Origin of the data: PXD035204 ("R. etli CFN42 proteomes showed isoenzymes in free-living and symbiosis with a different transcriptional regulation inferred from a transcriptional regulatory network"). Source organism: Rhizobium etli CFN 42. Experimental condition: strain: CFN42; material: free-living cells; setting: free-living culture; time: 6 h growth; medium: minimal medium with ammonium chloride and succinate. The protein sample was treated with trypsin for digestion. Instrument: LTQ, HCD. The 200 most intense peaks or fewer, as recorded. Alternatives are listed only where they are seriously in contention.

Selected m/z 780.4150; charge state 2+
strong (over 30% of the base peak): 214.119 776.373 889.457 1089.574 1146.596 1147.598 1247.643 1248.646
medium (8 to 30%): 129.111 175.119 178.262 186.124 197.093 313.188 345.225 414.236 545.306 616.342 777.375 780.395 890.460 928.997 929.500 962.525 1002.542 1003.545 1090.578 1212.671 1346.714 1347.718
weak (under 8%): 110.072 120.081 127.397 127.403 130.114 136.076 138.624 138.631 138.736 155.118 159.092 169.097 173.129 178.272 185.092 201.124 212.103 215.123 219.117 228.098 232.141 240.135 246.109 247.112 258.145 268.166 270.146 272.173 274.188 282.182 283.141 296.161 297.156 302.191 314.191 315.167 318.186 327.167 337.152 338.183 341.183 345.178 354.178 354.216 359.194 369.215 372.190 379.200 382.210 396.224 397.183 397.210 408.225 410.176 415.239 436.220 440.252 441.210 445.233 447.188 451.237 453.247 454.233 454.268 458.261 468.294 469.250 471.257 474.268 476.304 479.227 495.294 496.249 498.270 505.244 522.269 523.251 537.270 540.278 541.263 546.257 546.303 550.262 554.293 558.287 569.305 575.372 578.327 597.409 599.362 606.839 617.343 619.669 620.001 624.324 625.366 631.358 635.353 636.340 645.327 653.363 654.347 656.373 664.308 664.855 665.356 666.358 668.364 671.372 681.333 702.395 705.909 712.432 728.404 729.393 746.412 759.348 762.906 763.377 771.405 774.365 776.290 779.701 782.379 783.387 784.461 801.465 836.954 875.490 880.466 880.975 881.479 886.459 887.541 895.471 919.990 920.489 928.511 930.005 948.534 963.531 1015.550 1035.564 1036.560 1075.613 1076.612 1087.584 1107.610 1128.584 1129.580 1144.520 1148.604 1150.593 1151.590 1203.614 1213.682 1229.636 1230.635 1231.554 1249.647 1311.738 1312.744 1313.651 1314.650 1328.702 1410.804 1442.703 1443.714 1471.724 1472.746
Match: VNVTGSILC[+57.0215]AAEAVR
Confidence in the match: 99%
PTMs: carbamidomethylation on C9
Chemical formula: C65H114N20O22S
Calculated mass: 1558.8137 Da
Cleavages seen: 13 of 14
Organism: Rhizobium etli
Order not shown by the fragments: V1-N2
Matched peaks: 175.119 -> y_1, 274.188 -> y_2, 345.225 -> y_3, 474.268 -> y_4, 545.306 -> y_5, 616.342 -> y_6, 776.373 -> y_7, 889.457 -> y_8, 445.233 -> y_8^2+, 1002.542 -> y_9, 1089.574 -> y_10, 1146.596 -> y_11, 1247.643 -> y_12, 624.324 -> y_12^2+, 1346.714 -> y_13, 214.119 -> b_2, 313.188 -> b_3, 414.236 -> b_4, 471.257 -> b_5, 558.287 -> b_6, 671.372 -> b_7, 784.461 -> b_8, 759.348 -> y_7-NH3, 1128.584 -> y_11-H2O, 1229.636 -> y_12-H2O, 1328.702 -> y_13-H2O, 664.855 -> y_13-H2O^2+, 197.093 -> b_2-NH3, 296.161 -> b_3-NH3, 396.224 -> b_4-H2O, 397.210 -> b_4-NH3, 453.247 -> b_5-H2O, 454.233 -> b_5-NH3, 540.278 -> b_6-H2O, 541.263 -> b_6-NH3, 653.363 -> b_7-H2O, 654.347 -> b_7-NH3, 186.124 -> a_2, 771.405 -> parent-H2O^2+, 173.129 -> VT-CO internal, 201.124 -> VT internal, 228.098 -> TGS-H2O internal, 240.135 -> VTG-H2O internal, 246.109 -> TGS internal, 258.145 -> VTG internal, 297.156 -> NVT-H2O internal, 315.167 -> NVT internal, 345.178 -> VTGS internal, 359.194 -> TGSI internal, 372.190 -> NVTG internal, 215.123 -> b_2 M+1, 314.191 -> b_3 M+1, 415.239 -> b_4 M+1, 617.343 -> y_6 M+1, 665.356 -> y_13-H2O^2+ M+1, 777.375 -> y_7 M+1, 890.460 -> y_8 M+1, 1003.545 -> y_9 M+1, 1090.578 -> y_10 M+1, 1129.580 -> y_11-H2O M+1, 1147.598 -> y_11 M+1, 1148.604 -> y_11 M+2, 1230.635 -> y_12-H2O M+1, 1248.646 -> y_12 M+1, 1249.647 -> y_12 M+2, 1347.718 -> y_13 M+1